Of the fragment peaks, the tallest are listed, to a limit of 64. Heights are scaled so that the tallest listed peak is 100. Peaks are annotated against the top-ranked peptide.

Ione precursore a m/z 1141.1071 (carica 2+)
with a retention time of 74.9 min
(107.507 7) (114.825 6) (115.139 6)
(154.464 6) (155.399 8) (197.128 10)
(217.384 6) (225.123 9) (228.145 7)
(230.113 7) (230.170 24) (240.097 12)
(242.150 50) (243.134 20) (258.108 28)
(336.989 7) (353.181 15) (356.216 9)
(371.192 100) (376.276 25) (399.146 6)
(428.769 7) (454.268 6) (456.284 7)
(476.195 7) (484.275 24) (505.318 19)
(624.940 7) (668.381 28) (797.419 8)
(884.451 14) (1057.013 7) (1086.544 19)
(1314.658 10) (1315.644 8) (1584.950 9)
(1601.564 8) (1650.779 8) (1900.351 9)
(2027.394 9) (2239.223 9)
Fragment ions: 376.276 is y1, 505.318 is y2, 668.381 is y3, 797.419 is y4, 884.451 is y5, 1086.544 is y7, 1314.658 is y9, 242.150 is b2, 371.192 is b3, 484.275 is b4, 225.123 is b2-NH3, 353.181 is b3-H2O, 456.284 is a4, 230.113 is int(QE-CO), 240.097 is int(QE-H2O), 243.134 is int(EI), 258.108 is int(QE), 356.216 is int(EII), 230.170 is tag ion
Best candidate: IQEIIEQLDITTSEYEK[+229.1629] (near certain, 99%)
PTMs: a TMT 6/10/11-plex tag on K17
Formula: C98[13C]4H166N21[15N]O36
Precursor error: +2.5 ppm
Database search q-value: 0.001
Protein: 60 kDa heat shock protein, mitochondrial (HSPD1, G1T3Y8)
Protein positions: 371-387
Protein's organism: Oryctolagus cuniculus
Order not shown by the fragments: I1-Q2, I5-L8, D9-I10

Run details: The material is from Oryctolagus cuniculus. The peptides come from proteins digested with trypsin. Instrument: Q Exactive; fragmentation: HCD.